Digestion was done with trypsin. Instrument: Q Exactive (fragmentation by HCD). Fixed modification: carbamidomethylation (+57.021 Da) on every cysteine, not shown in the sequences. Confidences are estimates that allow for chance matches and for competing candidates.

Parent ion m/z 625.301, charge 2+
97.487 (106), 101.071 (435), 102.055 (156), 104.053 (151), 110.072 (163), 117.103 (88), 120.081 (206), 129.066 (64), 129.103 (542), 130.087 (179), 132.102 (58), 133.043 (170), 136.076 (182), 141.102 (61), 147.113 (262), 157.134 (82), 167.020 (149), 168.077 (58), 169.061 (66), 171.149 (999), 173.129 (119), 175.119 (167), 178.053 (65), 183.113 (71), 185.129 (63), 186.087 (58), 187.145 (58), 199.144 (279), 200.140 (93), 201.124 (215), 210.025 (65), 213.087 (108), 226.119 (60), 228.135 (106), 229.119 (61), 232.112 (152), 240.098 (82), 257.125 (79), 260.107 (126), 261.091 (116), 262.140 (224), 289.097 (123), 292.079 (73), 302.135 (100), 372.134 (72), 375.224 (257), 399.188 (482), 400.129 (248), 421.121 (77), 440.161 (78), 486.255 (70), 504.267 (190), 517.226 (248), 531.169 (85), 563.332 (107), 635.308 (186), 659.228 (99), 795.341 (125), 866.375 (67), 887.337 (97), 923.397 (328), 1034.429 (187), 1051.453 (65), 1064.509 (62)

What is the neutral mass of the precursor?
That works out to 1248.587 Da: (m/z − 1.00728) × 2.

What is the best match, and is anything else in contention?
VVQGACMELDK
How sure: 0.99

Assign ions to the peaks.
{"y1": 147.113, "y2": 262.140, "y3": 375.224, "y4": 504.267, "y5": 635.308, "y6": 795.341, "y7": 866.375, "y8": 923.397, "y9": 1051.453, "b2": 199.144, "y1-H2O": 129.103, "y1-NH3": 130.087, "y4-H2O": 486.255, "y9-NH3": 1034.429, "y9-H2O^2": 517.226, "a2": 171.149, "int QGA": 257.125, "int GAC": 289.097, "int CME": 421.121, "immonium Q": 101.071, "immonium E": 102.055, "immonium M": 104.053, "immonium C(cam)": 133.043}

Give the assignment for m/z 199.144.
The peak at m/z 199.144 belongs to b2, i.e. the first 2 residues (VV), charge 1+.

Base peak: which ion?
m/z 171.149 is labelled a2, which refers to the first 2 residues (VV), charge 1+, minus CO.

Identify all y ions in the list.
y1, y2, y3, y4, y5, y6, y7, y8 and y9.